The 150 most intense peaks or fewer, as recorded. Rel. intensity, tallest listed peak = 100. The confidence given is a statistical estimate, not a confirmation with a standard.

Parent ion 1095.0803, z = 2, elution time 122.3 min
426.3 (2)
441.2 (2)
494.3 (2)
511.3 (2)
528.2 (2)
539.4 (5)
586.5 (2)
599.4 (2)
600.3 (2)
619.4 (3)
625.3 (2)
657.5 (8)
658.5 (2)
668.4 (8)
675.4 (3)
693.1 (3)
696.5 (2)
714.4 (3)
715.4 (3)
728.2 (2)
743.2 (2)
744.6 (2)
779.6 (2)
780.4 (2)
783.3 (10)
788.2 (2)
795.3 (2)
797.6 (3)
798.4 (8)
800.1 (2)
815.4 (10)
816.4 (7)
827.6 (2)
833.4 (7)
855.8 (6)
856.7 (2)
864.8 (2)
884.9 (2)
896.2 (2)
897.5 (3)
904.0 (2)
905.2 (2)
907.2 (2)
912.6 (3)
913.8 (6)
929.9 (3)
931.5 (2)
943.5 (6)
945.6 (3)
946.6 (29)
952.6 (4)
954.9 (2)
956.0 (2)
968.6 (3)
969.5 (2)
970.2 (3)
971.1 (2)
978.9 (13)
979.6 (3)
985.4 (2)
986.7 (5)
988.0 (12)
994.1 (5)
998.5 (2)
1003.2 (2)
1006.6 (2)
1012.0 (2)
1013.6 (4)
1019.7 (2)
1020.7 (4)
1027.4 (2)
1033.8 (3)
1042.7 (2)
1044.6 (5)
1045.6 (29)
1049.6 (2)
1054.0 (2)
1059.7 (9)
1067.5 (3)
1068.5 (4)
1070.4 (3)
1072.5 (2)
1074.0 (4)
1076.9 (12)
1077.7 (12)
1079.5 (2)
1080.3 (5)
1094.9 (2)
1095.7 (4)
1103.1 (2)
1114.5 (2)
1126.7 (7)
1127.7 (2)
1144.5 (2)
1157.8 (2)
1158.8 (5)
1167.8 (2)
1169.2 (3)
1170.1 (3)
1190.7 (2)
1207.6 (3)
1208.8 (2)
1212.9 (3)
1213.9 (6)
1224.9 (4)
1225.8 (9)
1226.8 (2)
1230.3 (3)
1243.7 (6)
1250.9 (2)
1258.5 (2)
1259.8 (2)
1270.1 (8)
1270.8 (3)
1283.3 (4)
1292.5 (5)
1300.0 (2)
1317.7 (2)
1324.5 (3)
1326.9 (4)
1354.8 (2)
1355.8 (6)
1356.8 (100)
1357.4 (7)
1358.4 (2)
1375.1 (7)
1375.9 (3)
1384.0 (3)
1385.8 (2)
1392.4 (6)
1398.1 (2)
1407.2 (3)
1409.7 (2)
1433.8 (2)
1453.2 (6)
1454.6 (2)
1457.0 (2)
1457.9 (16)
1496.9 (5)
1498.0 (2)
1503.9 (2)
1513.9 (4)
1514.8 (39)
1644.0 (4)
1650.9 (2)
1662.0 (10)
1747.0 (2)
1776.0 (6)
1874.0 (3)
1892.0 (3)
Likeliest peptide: TIAQNFGTPTIVYDELQIR(+10), probability 99%
Precursor mass error: +2.6 ppm
Explained peaks: 426.3 [y3], 511.3 [b5-NH3], 528.2 [b5], 539.4 [y4], 657.5 [b6-H2O], 668.4 [y5], 675.4 [b6], 714.4 [b7-H2O], 783.3 [y6], 815.4 [b8-H2O], 833.4 [b8], 946.6 [y7], 978.9 [y17-H2O²⁺], 988.0 [y17²⁺], 1013.6 [b10-H2O], 1045.6 [y8], 1225.8 [b12-H2O], 1243.7 [b12], 1356.8 [y11], 1457.9 [y12], 1496.9 [y13-H2O], 1498.0 [y13-H2O M+1], 1514.8 [y13], 1644.0 [y14-H2O], 1650.9 [b15], 1662.0 [y14], 1776.0 [y15], 1874.0 [b17-H2O], 1892.0 [b17]

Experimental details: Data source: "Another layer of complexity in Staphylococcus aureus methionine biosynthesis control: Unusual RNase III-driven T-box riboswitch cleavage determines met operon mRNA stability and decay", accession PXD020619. Derived from Staphylococcus aureus subsp. aureus str. Newman. Proteins were digested with trypsin. How were the ions fragmented? By CID. Fragment tolerance: 0.5 m/z.